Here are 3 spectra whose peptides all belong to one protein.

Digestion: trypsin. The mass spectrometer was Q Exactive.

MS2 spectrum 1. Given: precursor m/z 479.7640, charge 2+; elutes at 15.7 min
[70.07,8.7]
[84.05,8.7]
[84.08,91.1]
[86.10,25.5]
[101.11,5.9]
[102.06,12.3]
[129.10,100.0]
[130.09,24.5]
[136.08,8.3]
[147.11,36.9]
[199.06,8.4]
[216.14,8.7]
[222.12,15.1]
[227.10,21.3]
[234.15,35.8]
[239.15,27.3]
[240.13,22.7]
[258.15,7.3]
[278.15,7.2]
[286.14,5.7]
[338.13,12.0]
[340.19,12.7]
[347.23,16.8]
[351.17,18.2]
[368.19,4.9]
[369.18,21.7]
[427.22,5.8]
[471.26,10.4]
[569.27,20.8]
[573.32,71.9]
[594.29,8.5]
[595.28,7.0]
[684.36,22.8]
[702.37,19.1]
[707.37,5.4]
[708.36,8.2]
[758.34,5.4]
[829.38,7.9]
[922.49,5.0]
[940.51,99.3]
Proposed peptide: QKEPEISK [very high, 99%]
Labelled peaks: 129.10 -> y_1-H2O, 84.08 -> immonium K-NH3, 573.32 -> y_5, 147.11 -> y_1, 234.15 -> y_2, 239.15 -> b_2-H2O, 86.10 -> immonium L/I, 130.09 -> y_1-NH3, 684.36 -> y_6-H2O, 240.13 -> b_2-NH3, 369.18 -> b_3-NH3, 227.10 -> internal-EP, 702.37 -> y_6, 347.23 -> y_3, 340.19 -> internal-PEI, 102.06 -> immonium E, 70.07 -> immonium P, 84.05 -> immonium E-H2O, 216.14 -> y_2-H2O, 594.29 -> b_5-H2O, 258.15 -> internal-KE, 595.28 -> b_5-NH3, 101.11 -> immonium K, 427.22 -> internal-PEIS, 707.37 -> b_6-H2O, 368.19 -> b_3-H2O

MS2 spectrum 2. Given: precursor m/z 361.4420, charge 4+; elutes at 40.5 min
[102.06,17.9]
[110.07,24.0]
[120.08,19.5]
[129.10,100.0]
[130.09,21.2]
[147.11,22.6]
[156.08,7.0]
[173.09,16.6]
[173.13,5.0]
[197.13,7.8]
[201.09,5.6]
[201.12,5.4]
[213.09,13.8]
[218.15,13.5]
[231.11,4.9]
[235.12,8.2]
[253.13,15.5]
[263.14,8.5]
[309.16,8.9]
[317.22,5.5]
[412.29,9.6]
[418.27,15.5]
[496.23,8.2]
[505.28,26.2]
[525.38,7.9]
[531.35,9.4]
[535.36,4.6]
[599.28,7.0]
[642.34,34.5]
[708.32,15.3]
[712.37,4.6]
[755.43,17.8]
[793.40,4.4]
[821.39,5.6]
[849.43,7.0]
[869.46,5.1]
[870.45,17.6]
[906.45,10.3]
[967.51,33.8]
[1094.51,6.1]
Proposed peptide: AEFKPDLHGMGIK [very high, 99%]
Labelled peaks: 129.10 -> y_1-H2O, 642.34 -> y_6, 967.51 -> y_9, 505.28 -> y_5, 110.07 -> immonium H, 147.11 -> y_1, 130.09 -> y_1-NH3, 120.08 -> immonium F, 102.06 -> immonium E, 755.43 -> y_7, 870.45 -> y_8, 173.09 -> a_2, 213.09 -> internal-PD, 201.09 -> b_2, 317.22 -> y_3

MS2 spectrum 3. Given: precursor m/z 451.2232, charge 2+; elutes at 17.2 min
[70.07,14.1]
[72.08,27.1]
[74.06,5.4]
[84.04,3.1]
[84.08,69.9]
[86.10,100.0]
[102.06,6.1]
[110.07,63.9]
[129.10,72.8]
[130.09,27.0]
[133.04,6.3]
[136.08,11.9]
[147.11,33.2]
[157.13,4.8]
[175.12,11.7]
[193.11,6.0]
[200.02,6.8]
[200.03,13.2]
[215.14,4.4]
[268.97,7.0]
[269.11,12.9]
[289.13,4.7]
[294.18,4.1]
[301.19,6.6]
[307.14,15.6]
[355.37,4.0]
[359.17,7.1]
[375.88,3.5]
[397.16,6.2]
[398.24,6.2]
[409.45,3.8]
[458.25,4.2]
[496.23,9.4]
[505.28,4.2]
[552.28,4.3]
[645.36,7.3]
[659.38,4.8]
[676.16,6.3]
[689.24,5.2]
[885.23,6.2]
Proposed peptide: HMQVVC[+57.0215]K [very high, 99%]
Labelled peaks: 129.10 -> y_1-H2O, 84.08 -> immonium K-NH3, 110.07 -> immonium H, 147.11 -> y_1, 72.08 -> immonium V, 130.09 -> y_1-NH3, 307.14 -> y_2, 269.11 -> b_2, 496.23 -> b_4, 359.17 -> internal-MQV, 133.04 -> immonium C(cam), 397.16 -> b_3, 289.13 -> y_2-H2O, 505.28 -> y_4, 458.25 -> internal-MQVV, 84.04 -> immonium Q-NH3

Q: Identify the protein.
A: Cyclic nucleotide-binding domain protein (FUT82_04460, A0A0B7GSZ0, Treponema phagedenis).

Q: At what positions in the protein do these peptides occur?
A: QKEPEISK (221-228), AEFKPDLHGMGIK (261-273), HMQVVCK (319-325).

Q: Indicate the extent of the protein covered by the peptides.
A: Of 438 residues, they cover 28 (6%).